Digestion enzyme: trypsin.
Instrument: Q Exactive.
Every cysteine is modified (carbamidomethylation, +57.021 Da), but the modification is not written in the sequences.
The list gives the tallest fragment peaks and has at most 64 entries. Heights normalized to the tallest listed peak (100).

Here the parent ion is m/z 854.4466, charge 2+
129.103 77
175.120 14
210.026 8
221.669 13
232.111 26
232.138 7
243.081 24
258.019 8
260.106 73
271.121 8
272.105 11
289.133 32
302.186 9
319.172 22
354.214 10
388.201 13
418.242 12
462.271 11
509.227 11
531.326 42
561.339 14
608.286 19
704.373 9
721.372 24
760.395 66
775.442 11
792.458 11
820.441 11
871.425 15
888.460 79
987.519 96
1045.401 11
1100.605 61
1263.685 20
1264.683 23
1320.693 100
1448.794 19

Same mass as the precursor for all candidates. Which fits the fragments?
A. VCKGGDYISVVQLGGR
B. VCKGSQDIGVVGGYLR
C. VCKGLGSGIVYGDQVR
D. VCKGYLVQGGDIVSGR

VCKGYLVQGGDIVSGR, option D.

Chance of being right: 0.99
Fragment annotation: y1 175.120 | a2 232.111 | y2 232.138 | b2 260.106 | int CK 289.133 | y3 319.172 | b3 388.201 | y4 418.242 | int KGYL 462.271 | y5 531.326 | b5 608.286 | b6 721.372 | y8 760.395 | b7 820.441 | y9-NH3 871.425 | y9 888.460 | y10 987.519 | y11 1100.605 | y12 1263.685 | y12 13C 1264.683 | y13 1320.693 | y14 1448.794